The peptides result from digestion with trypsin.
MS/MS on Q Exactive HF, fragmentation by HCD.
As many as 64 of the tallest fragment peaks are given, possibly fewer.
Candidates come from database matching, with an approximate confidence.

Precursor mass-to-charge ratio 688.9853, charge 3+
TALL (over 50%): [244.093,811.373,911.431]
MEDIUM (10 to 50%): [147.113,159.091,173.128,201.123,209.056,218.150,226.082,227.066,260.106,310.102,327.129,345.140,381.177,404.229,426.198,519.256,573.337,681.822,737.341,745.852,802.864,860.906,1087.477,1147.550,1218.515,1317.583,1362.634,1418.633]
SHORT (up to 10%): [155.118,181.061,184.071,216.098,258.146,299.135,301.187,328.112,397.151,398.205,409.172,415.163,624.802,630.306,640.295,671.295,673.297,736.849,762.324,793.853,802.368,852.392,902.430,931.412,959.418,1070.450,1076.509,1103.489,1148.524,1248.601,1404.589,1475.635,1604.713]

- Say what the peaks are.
  147.113 y(1)+, 218.150 y(2)+, 404.229 y(3)+, 519.256 y(4)+, 1076.509 y(9)+, 1147.550 y(10)+, 1248.601 y(11)+, 624.802 y(11)++, 1362.634 y(12)+, 681.822 y(12)++, 745.852 y(13)++, 811.373 y(14)++, 860.906 y(15)++, 911.431 y(16)++, 244.093 b(2)+, 345.140 b(3)+, 201.123 y(2)-NH3+, 736.849 y(13)-H2O++, 737.341 y(13)-NH3++, 1604.713 y(14)-NH3+, 802.368 y(14)-H2O++, 802.864 y(14)-NH3++, 852.392 y(15)-NH3++, 902.430 y(16)-H2O++, 226.082 b(2)-H2O+, 227.066 b(2)-NH3+, 327.129 b(3)-H2O+, 328.112 b(3)-NH3+, 426.198 b(4)-H2O+, 216.098 a(2)+, 260.106 internal MQ, 159.091 Imm-W

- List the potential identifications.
  DQTVMQNTAGRNTEDWAK
Match probability: 0.99
Lower-ranked matches: none in contention

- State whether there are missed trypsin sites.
  1, namely after R11.

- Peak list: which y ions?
  y1, y2, y3, y4, y9, y10, y11, y12, y13, y14, y15 and y16.

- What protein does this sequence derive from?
  Serotransferrin (TF, A0A452RUE7, Ursus americanus), residues 565 to 582; it is shared, with other genes numbering 2.

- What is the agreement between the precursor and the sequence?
  The m/z calculates to 688.9850, so the error is +0.5 ppm.